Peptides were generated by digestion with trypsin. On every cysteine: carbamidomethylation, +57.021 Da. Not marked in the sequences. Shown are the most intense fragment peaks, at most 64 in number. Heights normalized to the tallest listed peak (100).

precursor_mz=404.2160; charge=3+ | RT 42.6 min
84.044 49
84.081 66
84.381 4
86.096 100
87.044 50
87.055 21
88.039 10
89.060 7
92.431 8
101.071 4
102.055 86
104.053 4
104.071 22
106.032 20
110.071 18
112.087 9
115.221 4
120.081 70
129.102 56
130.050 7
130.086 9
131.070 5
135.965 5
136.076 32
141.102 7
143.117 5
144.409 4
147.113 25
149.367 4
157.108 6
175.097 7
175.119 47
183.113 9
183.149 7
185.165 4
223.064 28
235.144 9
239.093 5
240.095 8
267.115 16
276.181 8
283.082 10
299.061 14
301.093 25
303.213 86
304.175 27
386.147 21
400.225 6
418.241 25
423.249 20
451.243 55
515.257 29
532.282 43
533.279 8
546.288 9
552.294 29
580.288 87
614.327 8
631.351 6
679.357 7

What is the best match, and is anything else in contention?
RFFEVNDKR (prob. 0.99)

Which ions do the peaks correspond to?
84.044 = immonium E-H2O | 84.081 = immonium K-NH3 | 87.055 = immonium N | 88.039 = immonium D | 102.055 = immonium E | 112.087 = immonium R-NH3 | 120.081 = immonium F | 157.108 = y1-H2O | 175.119 = y1 | 276.181 = a2 | 303.213 = y2 | 304.175 = b2 | 400.225 = y3-H2O | 418.241 = y3 | 423.249 = a3 | 451.243 = b3 | 515.257 = y4-NH3 | 532.282 = y4 | 552.294 = a4 | 580.288 = b4 | 614.327 = y5-NH3 | 631.351 = y5 | 679.357 = b5

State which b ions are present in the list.
b2, b3, b4 and b5.

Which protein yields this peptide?
Small ribosomal subunit protein bS1 (rpsA, P56008, Helicobacter pylori), residues 184 to 192.

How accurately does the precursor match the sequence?
That is an error of +0.6 ppm, since the calculated m/z is 404.2158.